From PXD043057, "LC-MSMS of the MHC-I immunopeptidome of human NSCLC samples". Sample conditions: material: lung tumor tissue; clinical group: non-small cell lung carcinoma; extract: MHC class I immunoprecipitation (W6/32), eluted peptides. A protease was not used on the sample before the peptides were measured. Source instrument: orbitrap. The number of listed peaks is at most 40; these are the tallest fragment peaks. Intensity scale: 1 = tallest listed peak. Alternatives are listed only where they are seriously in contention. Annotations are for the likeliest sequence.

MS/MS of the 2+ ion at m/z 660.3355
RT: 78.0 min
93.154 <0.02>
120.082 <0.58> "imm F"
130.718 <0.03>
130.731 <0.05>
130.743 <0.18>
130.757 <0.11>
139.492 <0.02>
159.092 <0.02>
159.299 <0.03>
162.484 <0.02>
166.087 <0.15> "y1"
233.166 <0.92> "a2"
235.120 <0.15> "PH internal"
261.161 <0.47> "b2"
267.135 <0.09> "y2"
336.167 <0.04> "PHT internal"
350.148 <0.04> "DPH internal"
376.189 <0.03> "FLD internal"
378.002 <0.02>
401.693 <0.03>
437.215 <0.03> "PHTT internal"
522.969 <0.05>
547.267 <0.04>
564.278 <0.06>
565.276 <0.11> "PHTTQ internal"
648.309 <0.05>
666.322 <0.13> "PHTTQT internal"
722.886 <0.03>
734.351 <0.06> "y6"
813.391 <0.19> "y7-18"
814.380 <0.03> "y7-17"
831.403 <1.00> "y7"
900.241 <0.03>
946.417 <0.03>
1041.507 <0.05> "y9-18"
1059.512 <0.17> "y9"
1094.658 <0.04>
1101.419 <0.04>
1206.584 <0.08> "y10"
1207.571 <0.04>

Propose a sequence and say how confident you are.
IFLDPHTTQTF
Estimated confidence: 99%